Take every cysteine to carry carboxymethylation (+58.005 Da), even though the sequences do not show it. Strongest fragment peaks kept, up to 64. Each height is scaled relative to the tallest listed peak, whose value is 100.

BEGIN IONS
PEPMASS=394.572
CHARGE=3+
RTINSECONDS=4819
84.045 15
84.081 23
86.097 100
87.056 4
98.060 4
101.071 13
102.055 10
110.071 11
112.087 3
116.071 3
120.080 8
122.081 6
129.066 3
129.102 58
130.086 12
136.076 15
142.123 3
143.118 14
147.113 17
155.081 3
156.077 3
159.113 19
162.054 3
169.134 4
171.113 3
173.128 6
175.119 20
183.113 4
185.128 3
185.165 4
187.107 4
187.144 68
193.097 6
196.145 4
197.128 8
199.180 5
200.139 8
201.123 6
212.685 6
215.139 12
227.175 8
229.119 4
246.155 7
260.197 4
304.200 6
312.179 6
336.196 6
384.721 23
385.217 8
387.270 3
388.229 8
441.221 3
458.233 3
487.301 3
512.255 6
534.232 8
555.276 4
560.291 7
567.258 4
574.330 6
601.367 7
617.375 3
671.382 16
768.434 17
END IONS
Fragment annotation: [(84.081, "immonium K-NH3"), (86.097, "immonium L/I"), (87.056, "immonium N"), (112.087, "immonium R-NH3"), (159.113, "int. SV-CO"), (175.119, "y(1)"), (185.128, "int. LA"), (187.107, "int. SV"), (187.144, "a(2)"), (197.128, "b(2)-H2O"), (200.139, "int. AK"), (215.139, "b(2)"), (336.196, "y(6)(2+)"), (384.721, "y(7)(2+)"), (388.229, "y(3)"), (487.301, "y(4)"), (574.330, "y(5)"), (671.382, "y(6)"), (768.434, "y(7)")]
Rank 1: TLAKPPSVVNR
Probability correct: 99%
Mods: none; Bonds covered: 7 of 10; Source protein: Synaptopodin (SYNPO, A0A8I3X673); Precursor neutral mass: 1180.694 Da; Termini: one end was not made by the enzyme; Order not shown by the fragments: T1-L2, A3-K4, V9-N10

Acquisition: Species listed for the study: Callithrix jacchus and Mus musculus. Sample details: health: normal; time: adult; extract: postsynaptic density fraction. The proteins underwent trypsin digestion. These are HCD spectra acquired on Q Exactive HF-X.